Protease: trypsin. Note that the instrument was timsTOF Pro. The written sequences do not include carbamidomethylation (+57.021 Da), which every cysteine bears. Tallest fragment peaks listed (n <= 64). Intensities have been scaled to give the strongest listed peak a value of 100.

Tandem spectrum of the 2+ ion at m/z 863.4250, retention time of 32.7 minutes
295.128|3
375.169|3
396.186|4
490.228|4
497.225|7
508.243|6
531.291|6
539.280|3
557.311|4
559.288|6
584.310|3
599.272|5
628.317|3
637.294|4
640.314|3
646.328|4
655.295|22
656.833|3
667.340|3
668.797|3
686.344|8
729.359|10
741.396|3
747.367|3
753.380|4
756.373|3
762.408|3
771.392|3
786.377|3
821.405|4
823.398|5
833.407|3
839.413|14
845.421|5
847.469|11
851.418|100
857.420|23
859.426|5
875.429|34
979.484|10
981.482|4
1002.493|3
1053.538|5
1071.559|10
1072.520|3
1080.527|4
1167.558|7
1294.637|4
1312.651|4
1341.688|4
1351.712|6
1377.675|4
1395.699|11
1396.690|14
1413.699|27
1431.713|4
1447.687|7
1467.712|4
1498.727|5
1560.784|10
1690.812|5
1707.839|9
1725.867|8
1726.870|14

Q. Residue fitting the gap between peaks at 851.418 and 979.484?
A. Subtraction gives 128.066, which matches the residue mass of glutamine (Q) (128.059).

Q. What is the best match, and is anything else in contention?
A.
#1 WTSIASTQPVGTTTFE (prob. 99%)

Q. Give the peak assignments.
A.
- 851.418: y8
- 875.429: b8
- 1413.699: b14-H2O
- 857.420: b8-H2O
- 655.295: y6
- 1560.784: b15-H2O
- 979.484: y9
- 1071.559: b10
- 729.359: b7-H2O
- 1167.558: y11
- 497.225: y4
- 531.291: a5
- 559.288: b5
- 1053.538: b10-H2O
- 646.328: b6
- 1312.651: b13-H2O
- 1431.713: b14
- 637.294: y6-H2O
- 1080.527: y10
- 295.128: y2
- 833.407: y8-H2O
- 628.317: b6-H2O
- 375.169: b3
- 747.367: b7

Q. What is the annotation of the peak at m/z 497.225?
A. The peak at m/z 497.225 is y4: the last 4 residues (TTFE), charge 1+.

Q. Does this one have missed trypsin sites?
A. None were missed.

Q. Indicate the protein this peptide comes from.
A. X8 domain-containing protein (L917_10131, W2L1R6), residues 281 to 296; the same sequence is also encoded elsewhere (other genes: 4).

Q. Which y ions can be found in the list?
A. y2, y4, y6, y8, y9, y10 and y11.